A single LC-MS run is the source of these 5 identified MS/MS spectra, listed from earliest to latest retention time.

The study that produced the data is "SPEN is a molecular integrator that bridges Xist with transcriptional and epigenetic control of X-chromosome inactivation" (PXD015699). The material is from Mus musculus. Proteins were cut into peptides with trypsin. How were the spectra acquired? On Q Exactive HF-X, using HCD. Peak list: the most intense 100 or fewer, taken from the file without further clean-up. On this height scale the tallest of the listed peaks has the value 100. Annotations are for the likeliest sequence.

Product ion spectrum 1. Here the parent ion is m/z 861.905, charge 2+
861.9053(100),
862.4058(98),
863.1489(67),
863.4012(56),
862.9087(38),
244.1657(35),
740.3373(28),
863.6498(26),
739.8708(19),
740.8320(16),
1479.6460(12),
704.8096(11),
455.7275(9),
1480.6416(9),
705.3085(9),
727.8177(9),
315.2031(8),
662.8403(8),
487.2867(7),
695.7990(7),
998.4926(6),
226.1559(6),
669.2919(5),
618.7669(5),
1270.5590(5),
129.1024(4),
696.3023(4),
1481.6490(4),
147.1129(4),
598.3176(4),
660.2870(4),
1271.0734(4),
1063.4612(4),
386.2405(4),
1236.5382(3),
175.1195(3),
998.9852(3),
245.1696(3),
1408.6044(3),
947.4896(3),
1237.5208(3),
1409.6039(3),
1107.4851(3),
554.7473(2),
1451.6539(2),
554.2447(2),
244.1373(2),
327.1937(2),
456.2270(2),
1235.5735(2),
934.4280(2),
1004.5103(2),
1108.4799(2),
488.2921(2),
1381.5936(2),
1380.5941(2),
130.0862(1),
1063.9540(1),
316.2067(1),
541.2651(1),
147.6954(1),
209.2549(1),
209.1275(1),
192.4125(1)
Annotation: y(1) +K 147.1129, y(2) +P 244.1657, y(3) +A 315.2031, y(4) +A 386.2405, y(5) +T 487.2867, y(9) 947.4896, y(10) +G 1004.5103, y(15)^2+ 739.8708, b(11) 1107.4851, b(11)^2+ 554.2447, b(12)^2+ +E 618.7669, b(13)^2+ +T 669.2919, b(14) +A 1408.6044, b(14)^2+ 704.8096, b(15) +A 1479.6460, y(1)-H2O 129.1024, y(1)-NH3 130.0862, y(2)-H2O 226.1559, y(6)-H2O 598.3176, b(13)-H2O^2+ 660.2870, b(14)-H2O^2+ 695.7990, a(15) 1451.6539, prec^2+ 861.9053, y(2) M+1 245.1696, y(3) M+1 316.2067, y(5) M+1 488.2921, b(11)^2+ M+1 554.7473, b(14)-H2O^2+ M+1 696.3023, b(14)^2+ M+1 705.3085, prec^2+ M+1 862.4058, prec^2+ M+2 862.9087, b(11) M+1 1108.4799, b(14) M+1 1409.6039, b(15) M+1 1480.6416, b(15) M+2 1481.6490
Candidates:
1) EDGRSSSGPPHETAAPK, probability 99%
Elemental formula: C70H111N23O28
Backbone bonds with an ion: 9 of 16
Species: Mus musculus

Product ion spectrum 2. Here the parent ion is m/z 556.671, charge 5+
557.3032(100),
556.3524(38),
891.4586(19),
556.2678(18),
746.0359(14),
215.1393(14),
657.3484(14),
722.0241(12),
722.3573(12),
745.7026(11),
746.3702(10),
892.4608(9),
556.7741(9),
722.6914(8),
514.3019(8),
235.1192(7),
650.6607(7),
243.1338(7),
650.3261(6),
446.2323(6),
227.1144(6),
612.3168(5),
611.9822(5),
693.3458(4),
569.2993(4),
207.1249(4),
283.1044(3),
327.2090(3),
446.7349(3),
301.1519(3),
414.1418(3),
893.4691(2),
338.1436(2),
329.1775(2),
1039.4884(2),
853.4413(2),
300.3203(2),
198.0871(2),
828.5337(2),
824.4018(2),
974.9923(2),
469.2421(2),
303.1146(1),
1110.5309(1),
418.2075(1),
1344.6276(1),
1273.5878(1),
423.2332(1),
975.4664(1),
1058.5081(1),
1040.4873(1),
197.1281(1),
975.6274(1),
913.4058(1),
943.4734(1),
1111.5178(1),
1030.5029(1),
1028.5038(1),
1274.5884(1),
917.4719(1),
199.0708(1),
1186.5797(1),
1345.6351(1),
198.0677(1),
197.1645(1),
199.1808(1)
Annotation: y(3) +FTR 423.2332, y(5) +PH 657.3484, y(5)^2+ 329.1775, y(7) +PH 891.4586, y(7)^2+ 446.2323, y(15)^2+ 853.4413, y(15)^3+ 569.2993, y(16)^2+ +Q 917.4719, y(16)^3+ 611.9822, y(17)^2+ +D 974.9923, y(17)^3+ 650.3261, y(19)^3+ +SQ 722.0241, y(20)^3+ +A 745.7026, b(2) +LE 243.1338, b(22)^2+ 1110.5309, y(18)-NH3^2+ 1030.5029, a(2) 215.1393, int(VP) 197.1281, int(PH-CO) 207.1249, int(PH) 235.1192, int(GGGM) 303.1146, y(7)^2+ M+1 446.7349, y(16)^3+ M+1 612.3168, y(17)^3+ M+1 650.6607, y(19)^3+ M+1 722.3573, y(19)^3+ M+2 722.6914, y(20)^3+ M+1 746.0359, y(20)^3+ M+2 746.3702, y(7) M+1 892.4608, y(7) M+2 893.4691
Candidates:
1) LEGGGMASQDQGGRVPNPHPHPHFTR, probability 90%
Elemental formula: C118H179N41O36S
Backbone bonds with an ion: 10 of 25
Species: Mus musculus

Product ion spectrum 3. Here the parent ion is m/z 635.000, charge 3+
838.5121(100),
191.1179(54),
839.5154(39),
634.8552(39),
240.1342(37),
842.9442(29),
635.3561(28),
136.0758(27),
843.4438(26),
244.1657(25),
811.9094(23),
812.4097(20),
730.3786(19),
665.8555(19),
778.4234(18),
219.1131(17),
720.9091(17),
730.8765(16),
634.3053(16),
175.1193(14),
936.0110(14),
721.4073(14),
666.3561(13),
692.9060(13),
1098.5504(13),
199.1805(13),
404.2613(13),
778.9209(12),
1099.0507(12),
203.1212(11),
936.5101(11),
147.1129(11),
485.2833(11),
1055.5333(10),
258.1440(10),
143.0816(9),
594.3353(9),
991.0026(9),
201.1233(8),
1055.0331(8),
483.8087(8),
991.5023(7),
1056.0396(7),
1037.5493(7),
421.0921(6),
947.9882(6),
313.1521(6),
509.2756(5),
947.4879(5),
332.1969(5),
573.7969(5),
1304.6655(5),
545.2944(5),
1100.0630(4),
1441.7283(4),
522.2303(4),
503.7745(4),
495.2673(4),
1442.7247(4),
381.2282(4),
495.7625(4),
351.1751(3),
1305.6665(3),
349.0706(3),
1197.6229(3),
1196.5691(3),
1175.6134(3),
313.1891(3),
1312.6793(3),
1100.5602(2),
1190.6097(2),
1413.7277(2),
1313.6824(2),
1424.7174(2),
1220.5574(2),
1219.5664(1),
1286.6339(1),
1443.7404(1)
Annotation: y(1) +K 147.1129, y(2) +P 244.1657, y(3) +H 381.2282, y(3)^2+ 191.1179, y(4) +N 495.2673, y(5) +V 594.3353, y(12)^2+ 720.9091, y(13)^2+ +D 778.4234, y(14)^2+ +E 842.9442, b(2) +AF 219.1131, b(10) 1196.5691, int(VNH) 351.1751, imm Y 136.0758, y(12)^2+ M+1 721.4073, y(13)^2+ M+1 778.9209, y(14)^2+ M+1 843.4438
Candidates:
1) AFEDGLRYPFIVNHPK, probability 99%
Elemental formula: C90H131N23O23
Backbone bonds with an ion: 9 of 15
Species: Mus musculus

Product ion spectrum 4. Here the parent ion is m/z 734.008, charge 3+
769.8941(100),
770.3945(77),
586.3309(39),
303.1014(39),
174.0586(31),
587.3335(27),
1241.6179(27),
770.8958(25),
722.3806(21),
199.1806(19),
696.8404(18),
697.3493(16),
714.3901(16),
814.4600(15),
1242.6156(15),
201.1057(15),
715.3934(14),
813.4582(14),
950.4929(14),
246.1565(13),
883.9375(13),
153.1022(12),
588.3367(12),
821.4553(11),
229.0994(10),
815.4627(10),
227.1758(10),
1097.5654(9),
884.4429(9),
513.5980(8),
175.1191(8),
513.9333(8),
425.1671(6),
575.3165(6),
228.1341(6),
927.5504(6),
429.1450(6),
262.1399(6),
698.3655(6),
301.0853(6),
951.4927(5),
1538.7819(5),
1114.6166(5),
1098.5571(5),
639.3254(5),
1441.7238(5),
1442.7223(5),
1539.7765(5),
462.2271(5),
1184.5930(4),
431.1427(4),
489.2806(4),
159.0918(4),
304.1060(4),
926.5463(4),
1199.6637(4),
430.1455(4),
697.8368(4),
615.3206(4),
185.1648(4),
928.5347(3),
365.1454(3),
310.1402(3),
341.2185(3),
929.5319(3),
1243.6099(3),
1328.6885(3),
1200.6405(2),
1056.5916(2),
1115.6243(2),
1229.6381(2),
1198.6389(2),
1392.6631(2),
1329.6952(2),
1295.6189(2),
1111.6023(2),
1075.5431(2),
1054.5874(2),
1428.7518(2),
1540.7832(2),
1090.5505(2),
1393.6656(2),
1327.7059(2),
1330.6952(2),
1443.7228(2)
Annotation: y(2) +DK 262.1399, y(9) 1114.6166, y(10) +D 1229.6381, y(10)^2+ 615.3206, y(12) +PD 1441.7238, y(13) +P 1538.7819, y(13)^2+ 769.8941, y(15)^2+ +PM 883.9375, b(1) +[Acetyl]-M 174.0586, b(2) +E 303.1014, int(PPD) 310.1402, int(PPDD) 425.1671, b(2) M+1 304.1060, y(13)^2+ M+1 770.3945, y(13)^2+ M+2 770.8958, y(15)^2+ M+1 884.4429, y(9) M+1 1115.6243, y(12) M+1 1442.7223, y(12) M+2 1443.7228, y(13) M+1 1539.7765, y(13) M+2 1540.7832
Candidates:
1) [Acetyl]-MEMPMPPDDQELRNVIDK, probability 90%
Elemental formula: C92H150N24O32S3
Backbone bonds with an ion: 8 of 17
Species: Mus musculus
Probably mixed in: LLGSFEVFITDAR (2+), giving y(1) 175.1191, b(2) 227.1758, y(2) 246.1565, y(4) 462.2271, y(5) 575.3165, y(6) 722.3806, y(7) 821.4553, y(8) 950.4929, y(9) 1097.5654, y(10) 1184.5930, y(11) 1241.6179

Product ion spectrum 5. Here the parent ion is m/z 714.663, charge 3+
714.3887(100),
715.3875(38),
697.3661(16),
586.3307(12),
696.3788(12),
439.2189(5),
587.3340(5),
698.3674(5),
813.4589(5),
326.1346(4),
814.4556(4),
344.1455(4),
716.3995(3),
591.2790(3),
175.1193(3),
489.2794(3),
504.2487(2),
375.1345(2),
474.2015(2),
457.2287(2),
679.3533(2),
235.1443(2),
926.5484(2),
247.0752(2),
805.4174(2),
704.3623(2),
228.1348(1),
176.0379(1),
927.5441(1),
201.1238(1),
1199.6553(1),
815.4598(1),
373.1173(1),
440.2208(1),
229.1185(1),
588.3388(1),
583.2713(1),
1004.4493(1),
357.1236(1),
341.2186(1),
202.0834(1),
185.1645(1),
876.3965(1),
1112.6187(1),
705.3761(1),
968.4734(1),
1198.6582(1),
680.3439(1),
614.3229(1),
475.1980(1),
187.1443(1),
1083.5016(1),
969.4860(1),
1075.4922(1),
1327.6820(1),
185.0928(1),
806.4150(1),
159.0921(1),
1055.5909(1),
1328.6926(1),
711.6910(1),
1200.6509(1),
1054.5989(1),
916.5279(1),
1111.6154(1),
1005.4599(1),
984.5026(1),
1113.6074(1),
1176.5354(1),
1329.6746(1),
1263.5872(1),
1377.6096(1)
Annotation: y(4) 504.2487, y(6) +IS 704.3623, y(7) +T 805.4174, y(8) +Y 968.4734, y(9) +D 1083.5016, b(6) 591.2790, y(7) M+1 806.4150
Candidates:
1) AAGYDLFSAYDYTISPMEK, probability 90%
Elemental formula: C98H140N20O32S
Backbone bonds with an ion: 6 of 18
Species: Mus musculus